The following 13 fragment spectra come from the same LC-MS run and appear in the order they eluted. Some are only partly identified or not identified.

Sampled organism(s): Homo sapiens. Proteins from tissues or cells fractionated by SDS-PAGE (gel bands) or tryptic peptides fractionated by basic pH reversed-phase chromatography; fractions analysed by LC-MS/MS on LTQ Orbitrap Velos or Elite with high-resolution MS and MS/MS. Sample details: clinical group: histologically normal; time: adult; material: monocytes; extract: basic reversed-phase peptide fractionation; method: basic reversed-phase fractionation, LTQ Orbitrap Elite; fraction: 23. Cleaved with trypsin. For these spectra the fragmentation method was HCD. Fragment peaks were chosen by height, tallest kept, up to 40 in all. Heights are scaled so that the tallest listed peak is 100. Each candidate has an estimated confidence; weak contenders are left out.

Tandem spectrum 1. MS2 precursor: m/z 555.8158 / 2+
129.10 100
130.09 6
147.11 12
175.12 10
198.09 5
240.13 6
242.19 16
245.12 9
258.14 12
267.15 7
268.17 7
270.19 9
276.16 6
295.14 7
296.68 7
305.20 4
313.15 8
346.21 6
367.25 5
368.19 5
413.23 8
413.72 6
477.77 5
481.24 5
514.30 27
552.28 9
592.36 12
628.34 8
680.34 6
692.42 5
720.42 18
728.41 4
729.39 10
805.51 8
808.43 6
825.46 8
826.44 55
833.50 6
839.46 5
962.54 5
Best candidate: (carb)-LKPTNPAAQK, confident, 99%
Elemental formula: C48H83N15O15 | Measured neutral mass: 1109.617 Da
Peaks accounted for:
129.10	a1
130.09	y1-NH3
147.11	y1
240.13	internal-PAA
258.14	y2-NH3
268.17	b2-NH3
295.14	internal-PTN-H2O
313.15	internal-PTN
346.21	y3
368.19	internal-PAAQ
413.72	y8(2+)
477.77	y9(2+)
481.24	internal-PTNPA
514.30	y5
552.28	internal-PTNPAA
628.34	y6
729.39	y7
808.43	y8-H2O
826.44	y8

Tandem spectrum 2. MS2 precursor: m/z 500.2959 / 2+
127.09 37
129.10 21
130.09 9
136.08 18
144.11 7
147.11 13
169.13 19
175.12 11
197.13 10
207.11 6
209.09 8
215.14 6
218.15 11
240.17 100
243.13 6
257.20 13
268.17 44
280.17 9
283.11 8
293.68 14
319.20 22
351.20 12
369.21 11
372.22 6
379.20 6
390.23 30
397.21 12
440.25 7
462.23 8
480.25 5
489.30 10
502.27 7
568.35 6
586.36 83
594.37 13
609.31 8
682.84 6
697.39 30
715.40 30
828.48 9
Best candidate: (carb)-KLEPVATAK, confident, 99%
Elemental formula: C44H78N12O14 | Measured neutral mass: 998.577 Da
Peaks accounted for:
129.10	y1-H2O
130.09	y1-NH3
144.11	a1
147.11	y1
169.13	internal-PV-CO
197.13	internal-PV
215.14	internal-LE-CO
218.15	y2
243.13	internal-LE
257.20	a2
268.17	b2-NH3
293.68	y6(2+)
319.20	y3
369.21	internal-PVAT
372.22	y4-H2O
390.23	y4
397.21	b3-NH3
440.25	internal-PVATA
489.30	y5
568.35	y6-H2O
586.36	y6
697.39	y7-H2O
715.40	y7
828.48	y8

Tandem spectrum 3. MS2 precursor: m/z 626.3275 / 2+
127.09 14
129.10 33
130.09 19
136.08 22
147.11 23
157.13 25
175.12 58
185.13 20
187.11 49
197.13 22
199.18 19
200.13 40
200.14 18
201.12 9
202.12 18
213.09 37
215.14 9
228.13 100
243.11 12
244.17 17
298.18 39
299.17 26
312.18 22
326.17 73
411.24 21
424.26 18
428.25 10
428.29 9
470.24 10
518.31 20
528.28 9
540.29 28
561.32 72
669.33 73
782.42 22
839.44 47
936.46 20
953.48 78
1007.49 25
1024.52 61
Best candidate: (carb)-ALANGIEEVHR, confident, 99%
Elemental formula: C52H86N18O18 | Measured neutral mass: 1250.640 Da
Peaks accounted for:
157.13	internal-LA-CO
175.12	y1
185.13	internal-LA
200.14	a2
228.13	b2
243.11	internal-ANG
299.17	b3
312.18	y2
411.24	y3
470.24	b5
540.29	y4
669.33	y5
782.42	y6
839.44	y7
936.46	y8-NH3
953.48	y8
1007.49	y9-NH3
1024.52	y9

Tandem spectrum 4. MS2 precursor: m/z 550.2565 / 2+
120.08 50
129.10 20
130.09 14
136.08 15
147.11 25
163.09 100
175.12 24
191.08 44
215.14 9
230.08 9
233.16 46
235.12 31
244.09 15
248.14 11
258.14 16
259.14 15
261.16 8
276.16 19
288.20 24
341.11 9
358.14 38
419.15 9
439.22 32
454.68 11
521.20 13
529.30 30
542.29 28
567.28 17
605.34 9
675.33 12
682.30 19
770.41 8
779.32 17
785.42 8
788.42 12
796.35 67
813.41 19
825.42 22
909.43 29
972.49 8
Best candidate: (carb)-FINDQYEK, confident, 99%
Elemental formula: C49H70N12O17 | Measured neutral mass: 1098.498 Da
Peaks accounted for:
120.08	Imm-F
129.10	y1-H2O
130.09	y1-NH3
136.08	Imm-Y
147.11	y1
163.09	a1
191.08	b1
230.08	internal-ND
244.09	internal-DQ
258.14	y2-H2O
276.16	y2
358.14	internal-NDQ
439.22	y3
521.20	internal-NDQY
567.28	y4
682.30	y5
779.32	y6-NH3
796.35	y6
909.43	y7

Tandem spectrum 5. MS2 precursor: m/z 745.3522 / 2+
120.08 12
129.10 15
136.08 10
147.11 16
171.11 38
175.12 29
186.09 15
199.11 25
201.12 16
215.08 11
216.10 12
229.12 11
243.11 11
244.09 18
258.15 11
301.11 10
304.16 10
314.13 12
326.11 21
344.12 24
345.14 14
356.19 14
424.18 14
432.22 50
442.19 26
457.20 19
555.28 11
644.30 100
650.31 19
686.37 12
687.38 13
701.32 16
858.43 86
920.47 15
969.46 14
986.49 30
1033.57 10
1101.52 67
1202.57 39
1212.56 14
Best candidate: (carb)-FPTDQLTPDQER, confident, 99%
Elemental formula: C63H96N18O24 | Measured neutral mass: 1488.690 Da
Peaks accounted for:
120.08	Imm-F
171.11	internal-PT-CO
175.12	y1
199.11	internal-PT
216.10	internal-DQ-CO
244.09	internal-DQ
304.16	y2
314.13	internal-PTD
345.14	internal-TDQ
432.22	y3
442.19	internal-PTDQ
644.30	y5
650.31	y11(2+)
858.43	y7
969.46	y8-NH3
986.49	y8
1101.52	y9
1202.57	y10

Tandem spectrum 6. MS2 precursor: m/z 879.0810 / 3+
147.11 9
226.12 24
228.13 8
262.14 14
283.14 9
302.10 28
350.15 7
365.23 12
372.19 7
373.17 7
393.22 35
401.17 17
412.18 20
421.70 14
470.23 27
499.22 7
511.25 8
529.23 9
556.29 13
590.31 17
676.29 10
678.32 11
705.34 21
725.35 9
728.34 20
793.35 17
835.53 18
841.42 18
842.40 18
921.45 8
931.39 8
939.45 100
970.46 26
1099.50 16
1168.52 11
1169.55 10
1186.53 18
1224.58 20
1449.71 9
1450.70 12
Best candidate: (carb)-VLHYGDLEESPQGEVPHDSLQDK, confident, 99%
Elemental formula: C113H171N31O42 | Measured neutral mass: 2634.221 Da
Peaks accounted for:
147.11	y1
226.12	internal-PQ
262.14	y2
283.14	internal-PQG
350.15	internal-PHD
365.23	a3
372.19	y3-H2O
373.17	y3-NH3
393.22	b3
412.18	internal-PQGE
421.70	y7(2+)
470.23	y8(2+)
511.25	y9-NH3(2+)
556.29	b4
590.31	y5
678.32	internal-PHDSLQ
705.34	y6
725.35	y13(2+)
728.34	b6
841.42	b7
842.40	y7
939.45	y8
970.46	b8
1099.50	b9
1168.52	b10-H2O
1186.53	b10
1224.58	y11
1449.71	y13

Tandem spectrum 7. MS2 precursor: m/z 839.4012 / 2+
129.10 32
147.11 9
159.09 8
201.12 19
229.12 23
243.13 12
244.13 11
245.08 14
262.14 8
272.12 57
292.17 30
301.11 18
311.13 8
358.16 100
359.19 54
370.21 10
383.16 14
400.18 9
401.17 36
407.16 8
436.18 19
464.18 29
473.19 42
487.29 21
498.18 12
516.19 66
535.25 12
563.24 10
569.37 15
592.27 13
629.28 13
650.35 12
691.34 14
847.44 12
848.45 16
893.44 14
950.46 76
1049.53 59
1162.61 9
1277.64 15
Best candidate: (carb)-DLEDIVGGGEYKPDK, confident, 99%
Elemental formula: C72H112N18O28 | Measured neutral mass: 1676.788 Da
Peaks accounted for:
129.10	y1-H2O
147.11	y1
201.12	internal-DI-CO
229.12	internal-DI
243.13	internal-LE
244.13	a2
245.08	internal-ED
262.14	y2
272.12	b2
292.17	internal-YK
301.11	internal-GGGE
358.16	internal-LED
359.19	y3
383.16	b3-H2O
401.17	b3
407.16	internal-GGEY
487.29	y4
498.18	b4-H2O
516.19	b4
629.28	b5
650.35	y5
893.44	y8
950.46	y9
1049.53	y10
1162.61	y11
1277.64	y12

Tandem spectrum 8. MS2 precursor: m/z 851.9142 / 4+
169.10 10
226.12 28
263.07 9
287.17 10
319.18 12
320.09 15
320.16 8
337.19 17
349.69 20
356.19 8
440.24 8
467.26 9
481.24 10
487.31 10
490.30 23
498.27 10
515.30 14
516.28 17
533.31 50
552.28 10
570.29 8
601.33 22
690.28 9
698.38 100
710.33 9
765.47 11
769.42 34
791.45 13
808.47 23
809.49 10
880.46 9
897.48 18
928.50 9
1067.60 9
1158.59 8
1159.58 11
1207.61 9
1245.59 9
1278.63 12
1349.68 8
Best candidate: DM(ox)GLQEMAGQLQAATHQGSGAAPAGIQAPPQSAAK, tentative, 60%
Measured neutral mass: 3403.628 Da
Peaks accounted for:
169.10	internal-AP
226.12	internal-PQ
263.07	b2
320.09	b3
349.69	y7(2+)
440.24	y9-H2O(2+)
467.26	internal-PAGIQ
481.24	internal-PPQSA
552.28	internal-PPQSAA
601.33	y6
690.28	b6
698.38	y7
769.42	y8
880.46	y9-NH3
897.48	y9
1067.60	y11
1245.59	b26-H2O(2+)
1349.68	y29-NH3(2+)

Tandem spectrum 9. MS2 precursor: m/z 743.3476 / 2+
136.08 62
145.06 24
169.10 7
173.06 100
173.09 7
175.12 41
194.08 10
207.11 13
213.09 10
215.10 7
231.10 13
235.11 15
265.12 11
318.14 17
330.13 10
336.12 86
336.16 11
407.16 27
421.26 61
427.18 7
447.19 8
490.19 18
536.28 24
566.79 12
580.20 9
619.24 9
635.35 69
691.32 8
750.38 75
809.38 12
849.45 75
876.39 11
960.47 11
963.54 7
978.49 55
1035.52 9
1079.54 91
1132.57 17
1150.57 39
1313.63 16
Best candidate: (carb)-EYATEVDVDFVR, confident, 99%
Elemental formula: C65H96N16O24 | Measured neutral mass: 1484.681 Da
Peaks accounted for:
136.08	Imm-Y
145.06	a1
173.06	b1
173.09	internal-AT
175.12	y1
207.11	internal-YA-CO
213.09	internal-TE-H2O
215.10	internal-VD
231.10	internal-TE
235.11	internal-YA
318.14	internal-YAT-H2O
330.13	internal-DVD
336.12	b2
336.16	internal-YAT
407.16	b3
421.26	y3
490.19	b4-H2O
536.28	y4
566.79	y10-H2O(2+)
619.24	b5-H2O
635.35	y5
750.38	y6
849.45	y7
960.47	y8-H2O
978.49	y8
1079.54	y9
1132.57	y10-H2O
1150.57	y10
1313.63	y11

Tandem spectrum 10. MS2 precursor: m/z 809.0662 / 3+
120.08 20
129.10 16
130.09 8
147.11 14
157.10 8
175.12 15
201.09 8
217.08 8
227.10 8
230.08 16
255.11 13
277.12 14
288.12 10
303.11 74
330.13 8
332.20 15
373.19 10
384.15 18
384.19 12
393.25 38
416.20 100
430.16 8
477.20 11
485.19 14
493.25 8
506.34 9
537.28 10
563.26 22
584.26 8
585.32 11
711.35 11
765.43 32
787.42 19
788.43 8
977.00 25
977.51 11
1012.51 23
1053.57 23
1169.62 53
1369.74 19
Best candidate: (carb)-AASEAPEEEVSLPWVHLAYQR, fairly confident, 90%
Elemental formula: C108H161N29O35 | Measured neutral mass: 2424.177 Da
Peaks accounted for:
175.12	y1
255.11	b3-H2O
288.12	internal-ASE
384.15	b4-H2O
485.19	internal-PEEE
537.28	y4
584.26	internal-PEEEV
585.32	y9(2+)
787.42	y6
977.00	y16(2+)
1012.51	y17(2+)
1169.62	y9
1369.74	y11

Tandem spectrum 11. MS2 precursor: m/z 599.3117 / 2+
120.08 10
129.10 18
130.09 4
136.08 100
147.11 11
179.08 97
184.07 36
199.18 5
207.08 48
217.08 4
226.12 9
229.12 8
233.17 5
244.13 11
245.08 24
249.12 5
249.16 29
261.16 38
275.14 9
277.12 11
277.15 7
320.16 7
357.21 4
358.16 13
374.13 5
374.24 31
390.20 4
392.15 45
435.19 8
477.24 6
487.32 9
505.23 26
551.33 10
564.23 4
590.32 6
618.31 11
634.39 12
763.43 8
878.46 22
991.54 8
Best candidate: (carb)-YLDEFLLNK, confident, 99%
Elemental formula: C56H84N12O17 | Measured neutral mass: 1196.609 Da
Peaks accounted for:
120.08	Imm-F
129.10	y1-H2O
130.09	y1-NH3
136.08	Imm-Y
147.11	y1
179.08	a1
207.08	b1
217.08	internal-DE-CO
229.12	internal-LD
244.13	y2-NH3
245.08	internal-DE
249.12	internal-EF-CO
261.16	y2
277.12	internal-EF
320.16	b2
357.21	y3-NH3
358.16	internal-LDE
374.13	internal-DEF-H2O
374.24	y3
390.20	internal-EFL
392.15	internal-DEF
435.19	b3
487.32	y4
505.23	internal-LDEF
564.23	b4
634.39	y5
763.43	y6
878.46	y7
991.54	y8

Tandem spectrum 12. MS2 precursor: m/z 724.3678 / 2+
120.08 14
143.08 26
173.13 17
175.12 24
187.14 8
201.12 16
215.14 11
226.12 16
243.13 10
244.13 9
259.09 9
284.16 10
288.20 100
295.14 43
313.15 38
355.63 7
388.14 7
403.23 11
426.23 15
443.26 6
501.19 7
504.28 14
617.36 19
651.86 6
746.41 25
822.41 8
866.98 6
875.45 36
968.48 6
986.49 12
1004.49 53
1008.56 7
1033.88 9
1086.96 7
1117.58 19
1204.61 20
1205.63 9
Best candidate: (carb)-VTSLEEELTDLR, confident, 99%
Elemental formula: C60H102N16O25 | Measured neutral mass: 1446.721 Da
Peaks accounted for:
143.08	b1
173.13	internal-SL-CO
175.12	y1
187.14	internal-LT-CO
201.12	internal-SL
215.14	internal-LT
226.12	b2-H2O
243.13	internal-LE
244.13	b2
259.09	internal-EE
288.20	y2
313.15	b3-H2O
388.14	internal-EEE
403.23	y3
426.23	b4-H2O
504.28	y4
617.36	y5
746.41	y6
875.45	y7
986.49	y8-H2O
1004.49	y8
1117.58	y9
1204.61	y10

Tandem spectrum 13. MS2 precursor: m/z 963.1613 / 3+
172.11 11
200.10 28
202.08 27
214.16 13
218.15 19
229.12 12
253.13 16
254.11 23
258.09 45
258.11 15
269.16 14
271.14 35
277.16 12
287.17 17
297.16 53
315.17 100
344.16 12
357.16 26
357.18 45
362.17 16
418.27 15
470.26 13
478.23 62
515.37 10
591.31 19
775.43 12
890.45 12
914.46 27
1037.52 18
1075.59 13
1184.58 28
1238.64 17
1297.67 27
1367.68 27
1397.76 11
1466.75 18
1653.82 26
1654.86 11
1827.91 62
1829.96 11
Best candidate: (carb)-GTLYIVEQIPTYVEYSEQTDVLRK, fairly confident, 90%
Elemental formula: C130H203N31O43 | Measured neutral mass: 2886.462 Da
Peaks accounted for:
202.08	b2
229.12	internal-VE
258.11	internal-EQ
277.16	internal-LY
287.17	a3
297.16	b3-H2O
315.17	b3
344.16	internal-PTY-H2O
357.18	internal-VEQ
362.17	internal-PTY
470.26	internal-IVEQ
478.23	b4
515.37	y4
591.31	b5
914.46	y15(2+)
1075.59	y9
1238.64	y10
1367.68	y11
1466.75	y12
1827.91	y15